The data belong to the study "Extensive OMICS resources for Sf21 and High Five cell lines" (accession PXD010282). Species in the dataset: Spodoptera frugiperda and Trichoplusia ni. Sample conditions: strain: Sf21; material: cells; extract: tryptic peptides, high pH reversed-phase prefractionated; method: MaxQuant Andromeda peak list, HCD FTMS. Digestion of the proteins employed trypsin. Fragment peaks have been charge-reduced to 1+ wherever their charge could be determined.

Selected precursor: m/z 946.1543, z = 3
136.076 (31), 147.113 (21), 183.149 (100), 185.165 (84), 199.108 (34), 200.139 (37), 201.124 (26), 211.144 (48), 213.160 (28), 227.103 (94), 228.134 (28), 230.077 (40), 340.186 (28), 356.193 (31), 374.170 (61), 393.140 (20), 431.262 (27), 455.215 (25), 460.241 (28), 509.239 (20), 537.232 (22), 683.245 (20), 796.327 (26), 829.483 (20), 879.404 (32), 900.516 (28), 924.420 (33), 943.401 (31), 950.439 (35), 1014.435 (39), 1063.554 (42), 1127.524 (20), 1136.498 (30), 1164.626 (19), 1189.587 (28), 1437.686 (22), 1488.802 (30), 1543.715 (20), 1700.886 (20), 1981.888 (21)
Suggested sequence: IVPLEDFGGAHPDPNLTYAADLVNAVK - 90%
Modifications: none | Molecular formula: C129H198N32O40 | Mass error: -1.1 ppm
Peak labels:
147.113 y1
431.262 y4
829.483 y8
900.516 y9
1164.626 y11
1488.802 y14
1700.886 y16
213.160 b2
185.165 a2
340.186 internal-PLE
455.215 internal-PLED
136.076 imm(Y)